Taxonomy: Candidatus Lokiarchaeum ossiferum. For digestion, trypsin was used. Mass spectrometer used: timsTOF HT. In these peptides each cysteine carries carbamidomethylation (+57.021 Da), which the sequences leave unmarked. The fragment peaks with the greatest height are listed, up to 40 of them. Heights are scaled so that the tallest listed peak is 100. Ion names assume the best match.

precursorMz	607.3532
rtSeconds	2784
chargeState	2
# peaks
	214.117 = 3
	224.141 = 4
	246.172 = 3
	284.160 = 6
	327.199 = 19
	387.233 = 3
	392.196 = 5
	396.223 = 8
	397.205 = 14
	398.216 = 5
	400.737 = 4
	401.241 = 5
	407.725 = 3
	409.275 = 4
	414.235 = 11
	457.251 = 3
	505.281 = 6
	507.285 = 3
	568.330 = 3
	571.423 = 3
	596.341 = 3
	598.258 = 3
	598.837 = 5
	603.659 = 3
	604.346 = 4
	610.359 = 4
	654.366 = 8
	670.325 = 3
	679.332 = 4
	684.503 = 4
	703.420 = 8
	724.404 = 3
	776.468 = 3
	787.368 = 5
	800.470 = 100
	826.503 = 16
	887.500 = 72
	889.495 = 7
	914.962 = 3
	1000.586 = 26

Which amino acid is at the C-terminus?
Lysine (K)

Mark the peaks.
214.117 b2, 284.160 int. SPV, 327.199 b3, 392.196 y3, 396.223 b4-H2O, 397.205 b4-NH3, 400.737 y7^2, 414.235 b4, 505.281 y4, 598.837 precursor-NH3^2, 604.346 y5, 610.359 b6, 654.366 int. PVVLNM, 703.420 y6, 800.470 y7, 887.500 y8, 1000.586 y9

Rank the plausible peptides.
{"VNISPVVLNMK": "99%"}

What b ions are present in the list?
b2, b3, b4 and b6.

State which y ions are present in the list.
y3, y4, y5, y6, y7, y8 and y9.

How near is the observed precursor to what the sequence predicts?
Against the calculated m/z of 607.3523, the error is +1.5 ppm.

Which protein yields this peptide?
Dihydromethanophenazine:CoB--CoM heterodisulfide reductase subunit D (NEF87_000687, A0ABY6HLL8), residues 180 to 190.